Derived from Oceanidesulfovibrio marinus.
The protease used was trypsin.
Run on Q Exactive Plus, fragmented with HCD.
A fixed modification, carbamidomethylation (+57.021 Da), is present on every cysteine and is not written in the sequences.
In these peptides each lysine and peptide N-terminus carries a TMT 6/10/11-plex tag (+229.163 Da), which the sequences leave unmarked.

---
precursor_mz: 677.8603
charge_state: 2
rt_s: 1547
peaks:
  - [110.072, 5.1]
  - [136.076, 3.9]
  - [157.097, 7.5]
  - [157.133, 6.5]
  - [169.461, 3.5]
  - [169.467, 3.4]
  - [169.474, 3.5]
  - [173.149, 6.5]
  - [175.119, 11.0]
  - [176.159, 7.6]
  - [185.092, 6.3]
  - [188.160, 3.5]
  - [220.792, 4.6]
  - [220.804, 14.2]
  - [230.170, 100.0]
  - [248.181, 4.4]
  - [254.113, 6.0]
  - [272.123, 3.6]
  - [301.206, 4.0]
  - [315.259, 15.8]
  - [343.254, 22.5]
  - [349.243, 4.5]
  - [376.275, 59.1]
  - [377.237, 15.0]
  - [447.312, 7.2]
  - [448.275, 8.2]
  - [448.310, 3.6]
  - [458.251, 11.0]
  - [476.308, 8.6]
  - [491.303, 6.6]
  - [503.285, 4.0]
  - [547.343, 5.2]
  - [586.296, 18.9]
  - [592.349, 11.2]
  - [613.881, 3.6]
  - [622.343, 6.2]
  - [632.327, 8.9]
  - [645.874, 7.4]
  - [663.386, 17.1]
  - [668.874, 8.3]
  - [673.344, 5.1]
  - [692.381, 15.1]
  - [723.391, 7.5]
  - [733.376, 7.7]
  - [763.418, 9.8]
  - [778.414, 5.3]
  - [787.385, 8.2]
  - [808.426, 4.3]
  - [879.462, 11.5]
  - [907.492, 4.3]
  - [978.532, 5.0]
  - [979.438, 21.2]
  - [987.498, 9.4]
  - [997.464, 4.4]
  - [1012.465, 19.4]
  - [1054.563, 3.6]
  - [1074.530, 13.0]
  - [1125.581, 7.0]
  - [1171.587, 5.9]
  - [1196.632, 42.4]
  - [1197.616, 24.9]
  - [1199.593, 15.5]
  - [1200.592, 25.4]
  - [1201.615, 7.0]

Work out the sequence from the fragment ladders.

The 2+ precursor ion, m/z 677.8603, has neutral mass 1353.706 Da.

y series, read from the C-terminus, starting from water plus a proton (19.018):
y1 376.275: +357.257 = K(+229.16)
y2 491.303: +115.028 = D
y3 622.343: +131.040 = M
y4 723.391: +101.048 = T
y6 1012.465: +289.074 = a gap (could be C(+57.02) + E, in either order)
Interval from the last y ion to the full peptide (MH+): 342.25 = L/I with the terminal +229.16

b ladder, starting at 1.007 for a proton, read from the N-terminus:
b1 343.254: +342.247 = L/I with the terminal +229.16
b2 503.285: +160.031 = C(+57.02)
b3 632.327: +129.042 = E
b4 733.376: +101.049 = T
b6 979.438: +246.062 = a gap (could be D + M, in either order)
Step from the last b ion to MH+ less water: 357.26 = K(+229.16)

Peptide: ICETMDK | calculated mass: 1353.704 Da. The ladders do not distinguish L from I.

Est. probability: 99%
Peak identities:
  230.170 tag ion
  376.275 y1
  343.254 b1
  979.438 b6
  1012.465 y6
  315.259 a1
  632.327 b3
  733.376 b4
  723.391 y4
  491.303 y2
  622.343 y3
  503.285 b2